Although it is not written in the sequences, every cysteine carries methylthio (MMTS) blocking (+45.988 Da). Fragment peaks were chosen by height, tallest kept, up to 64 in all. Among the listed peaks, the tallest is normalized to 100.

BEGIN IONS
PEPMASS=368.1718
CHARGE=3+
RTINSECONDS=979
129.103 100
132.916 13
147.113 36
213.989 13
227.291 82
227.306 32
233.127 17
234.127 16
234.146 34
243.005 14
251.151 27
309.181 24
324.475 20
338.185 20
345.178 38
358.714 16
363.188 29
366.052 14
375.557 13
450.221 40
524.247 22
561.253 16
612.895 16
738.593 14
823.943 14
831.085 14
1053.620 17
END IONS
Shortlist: {"IHSADESESK": "firm"}
Mods: none | Bonds covered: 7 of 9 | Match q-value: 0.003 | Residues whose order the peaks leave open: I1-H2, A4-D5
Fragment assignments: y_1-H2O 129.10 | y_1 147.11 | y_2 234.15 | b_2 251.15 | b_3 338.19 | y_3-H2O 345.18 | y_3 363.19 | y_4 450.22 | b_5 524.25 | y_5-H2O 561.25

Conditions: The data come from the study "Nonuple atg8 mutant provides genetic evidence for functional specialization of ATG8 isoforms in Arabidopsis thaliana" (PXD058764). The material is from Arabidopsis thaliana. The sample: strain: Col-0; material: seedlings, 7-day-old; extract: streptavidin pull-down of biotinylated proteins, on-bead trypsin digest. The proteins were cleaved with trypsin. Data were collected with HCD fragmentation on Orbitrap Exploris 480.